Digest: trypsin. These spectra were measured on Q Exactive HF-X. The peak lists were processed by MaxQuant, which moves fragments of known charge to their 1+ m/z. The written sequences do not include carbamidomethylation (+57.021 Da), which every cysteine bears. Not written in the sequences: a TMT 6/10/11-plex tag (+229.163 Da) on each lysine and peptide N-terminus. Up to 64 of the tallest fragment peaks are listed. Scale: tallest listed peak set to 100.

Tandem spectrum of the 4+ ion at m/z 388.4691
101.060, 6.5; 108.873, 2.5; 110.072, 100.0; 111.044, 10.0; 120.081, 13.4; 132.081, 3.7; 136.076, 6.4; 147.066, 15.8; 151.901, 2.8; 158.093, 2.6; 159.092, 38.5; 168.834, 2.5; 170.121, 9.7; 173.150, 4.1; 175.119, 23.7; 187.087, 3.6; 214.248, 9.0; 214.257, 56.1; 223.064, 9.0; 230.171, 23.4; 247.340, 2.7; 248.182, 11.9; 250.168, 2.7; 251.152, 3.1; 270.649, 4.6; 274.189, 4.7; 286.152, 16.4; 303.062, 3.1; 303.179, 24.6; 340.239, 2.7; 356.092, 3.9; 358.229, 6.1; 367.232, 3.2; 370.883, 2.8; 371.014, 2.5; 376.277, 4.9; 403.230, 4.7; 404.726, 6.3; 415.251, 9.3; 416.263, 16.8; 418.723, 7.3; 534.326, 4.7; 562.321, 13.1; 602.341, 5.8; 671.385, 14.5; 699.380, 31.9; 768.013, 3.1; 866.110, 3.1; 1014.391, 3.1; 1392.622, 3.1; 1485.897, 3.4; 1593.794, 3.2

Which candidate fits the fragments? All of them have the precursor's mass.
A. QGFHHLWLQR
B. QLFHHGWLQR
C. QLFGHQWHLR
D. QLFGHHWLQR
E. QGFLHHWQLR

Selected: A, QGFHHLWLQR.

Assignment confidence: 0.99
Peak labels: imm(H) (110.072), imm(W) (159.092), b4 (699.380), y2 (303.179), y1 (175.119), cleaved tag (230.171), y3 (416.263), y2-NH3 (286.152), a4 (671.385), imm(F) (120.081), b3 (562.321), b2 (415.251), b5^2+ (418.723), b1 (358.229), y4 (602.341), a3 (534.326), HL internal (251.152), y1-NH3 (158.093)